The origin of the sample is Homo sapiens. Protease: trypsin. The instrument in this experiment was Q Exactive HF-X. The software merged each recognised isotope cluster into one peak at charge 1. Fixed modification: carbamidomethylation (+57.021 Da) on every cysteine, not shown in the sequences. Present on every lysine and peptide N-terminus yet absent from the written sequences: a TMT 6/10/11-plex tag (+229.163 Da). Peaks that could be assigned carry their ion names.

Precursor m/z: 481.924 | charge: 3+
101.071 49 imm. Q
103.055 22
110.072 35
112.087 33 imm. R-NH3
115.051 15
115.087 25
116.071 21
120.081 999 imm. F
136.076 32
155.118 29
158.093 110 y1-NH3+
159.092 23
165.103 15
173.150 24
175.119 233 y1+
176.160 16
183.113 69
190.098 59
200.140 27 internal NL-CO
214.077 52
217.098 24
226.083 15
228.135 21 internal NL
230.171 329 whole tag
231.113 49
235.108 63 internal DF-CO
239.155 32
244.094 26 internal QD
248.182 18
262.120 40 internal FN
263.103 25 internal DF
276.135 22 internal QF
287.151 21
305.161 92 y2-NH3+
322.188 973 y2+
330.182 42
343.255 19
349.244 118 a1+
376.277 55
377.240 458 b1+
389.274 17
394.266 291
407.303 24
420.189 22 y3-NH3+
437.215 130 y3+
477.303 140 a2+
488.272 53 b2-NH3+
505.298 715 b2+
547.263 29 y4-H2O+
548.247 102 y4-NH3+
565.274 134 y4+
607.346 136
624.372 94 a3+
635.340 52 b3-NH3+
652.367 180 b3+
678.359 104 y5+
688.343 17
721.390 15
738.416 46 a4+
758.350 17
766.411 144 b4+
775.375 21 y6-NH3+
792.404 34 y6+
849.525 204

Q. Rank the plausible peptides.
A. FQFNLQDFR
Posterior probability: 99%
Other possibilities: none found

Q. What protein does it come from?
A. Serine/threonine-protein kinase N2 (PKN2, Q16513), residues 650 to 658.

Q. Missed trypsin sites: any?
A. Zero.

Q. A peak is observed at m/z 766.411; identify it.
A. That peak, m/z 766.411, is b4+: the first 4 residues (FQFN), charge 1+.